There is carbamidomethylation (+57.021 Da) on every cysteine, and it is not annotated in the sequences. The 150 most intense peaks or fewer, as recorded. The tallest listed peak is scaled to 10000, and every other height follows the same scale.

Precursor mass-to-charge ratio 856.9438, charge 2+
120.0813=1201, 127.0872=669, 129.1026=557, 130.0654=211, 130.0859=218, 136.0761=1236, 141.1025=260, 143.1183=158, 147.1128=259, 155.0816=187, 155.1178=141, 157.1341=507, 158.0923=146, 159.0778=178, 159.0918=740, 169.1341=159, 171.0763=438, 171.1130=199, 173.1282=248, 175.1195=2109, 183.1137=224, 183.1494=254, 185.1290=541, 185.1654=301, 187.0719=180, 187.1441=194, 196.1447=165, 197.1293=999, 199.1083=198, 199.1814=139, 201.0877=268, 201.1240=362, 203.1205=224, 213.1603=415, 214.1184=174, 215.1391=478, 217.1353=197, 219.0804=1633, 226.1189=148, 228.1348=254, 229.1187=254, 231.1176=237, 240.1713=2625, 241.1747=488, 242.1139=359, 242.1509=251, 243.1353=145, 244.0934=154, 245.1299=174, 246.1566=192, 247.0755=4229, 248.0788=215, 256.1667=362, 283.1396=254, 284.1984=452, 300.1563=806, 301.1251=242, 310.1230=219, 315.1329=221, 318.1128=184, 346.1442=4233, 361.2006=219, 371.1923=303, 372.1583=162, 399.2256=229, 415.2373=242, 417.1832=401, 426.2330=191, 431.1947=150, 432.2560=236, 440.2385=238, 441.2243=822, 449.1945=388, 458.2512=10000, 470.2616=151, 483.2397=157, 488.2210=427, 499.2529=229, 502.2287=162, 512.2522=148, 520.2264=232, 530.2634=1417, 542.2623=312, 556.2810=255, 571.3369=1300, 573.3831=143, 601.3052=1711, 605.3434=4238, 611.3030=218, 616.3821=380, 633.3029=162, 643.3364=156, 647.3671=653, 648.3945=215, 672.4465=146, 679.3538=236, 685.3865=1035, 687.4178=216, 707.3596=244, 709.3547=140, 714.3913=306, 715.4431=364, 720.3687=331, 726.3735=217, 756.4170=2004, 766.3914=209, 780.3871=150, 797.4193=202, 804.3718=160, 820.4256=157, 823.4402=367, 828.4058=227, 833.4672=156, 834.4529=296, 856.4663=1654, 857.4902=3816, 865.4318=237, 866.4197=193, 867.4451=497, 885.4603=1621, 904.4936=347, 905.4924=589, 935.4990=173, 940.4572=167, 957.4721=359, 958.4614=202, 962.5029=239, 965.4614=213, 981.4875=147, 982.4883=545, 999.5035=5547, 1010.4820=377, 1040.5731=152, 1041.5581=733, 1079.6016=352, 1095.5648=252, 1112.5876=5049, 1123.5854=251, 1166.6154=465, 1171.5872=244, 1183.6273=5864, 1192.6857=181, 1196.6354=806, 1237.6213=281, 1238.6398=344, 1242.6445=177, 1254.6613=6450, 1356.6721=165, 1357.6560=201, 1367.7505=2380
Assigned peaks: 157.1341 internal LA-CO, 158.0923 y1-NH3, 159.0918 W immonium, 175.1195 y1, 185.1290 internal LA, 185.1654 internal VL-CO, 201.0877 internal EA, 203.1205 internal MV-CO, 213.1603 internal VL, 219.0804 a2, 228.1348 internal LN, 231.1176 internal MV, 244.0934 internal NE, 247.0755 b2, 248.0788 b2 isotope, 256.1667 internal LAA, 284.1984 internal VLA, 315.1329 internal NEA, 346.1442 b3, 361.2006 y2, 415.2373 internal MVLA, 440.2385 y3-H2O, 458.2512 y3, 512.2522 b5-H2O, 530.2634 b5, 571.3369 y4, 601.3052 b6, 685.3865 y5, 714.3913 b7, 756.4170 y6, 867.4451 y7-H2O, 885.4603 y7, 957.4721 b9, 981.4875 y8-H2O, 999.5035 y8, 1095.5648 y9-NH3, 1112.5876 y9, 1183.6273 y10, 1237.6213 b12-H2O, 1254.6613 y11, 1367.7505 y12
Ranking:
- DMVLAALNEANIPWR, 99%
Mods: none
Formula: C76H121N21O22S
Calculated monoisotopic mass: 1711.8716 Da
Precursor error: +0.9 ppm
Matched intensity: 59%

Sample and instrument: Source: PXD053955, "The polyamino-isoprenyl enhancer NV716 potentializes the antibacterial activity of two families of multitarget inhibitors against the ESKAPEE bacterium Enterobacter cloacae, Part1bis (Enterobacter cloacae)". The biological material was derived from Enterobacter cloacae. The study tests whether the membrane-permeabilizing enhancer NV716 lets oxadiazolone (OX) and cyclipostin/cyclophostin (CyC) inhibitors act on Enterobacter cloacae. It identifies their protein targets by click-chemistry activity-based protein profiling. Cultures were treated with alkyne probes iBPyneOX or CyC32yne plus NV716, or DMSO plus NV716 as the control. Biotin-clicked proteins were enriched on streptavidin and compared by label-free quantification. Sample conditions: strain: ATCC 23355; material: cell lysate; extract: streptavidin enrichment of click-labelled proteins. The protease used was trypsin. Acquired on Q Exactive Plus. Where isotope peaks gave a fragment's charge, it was converted to its singly charged m/z.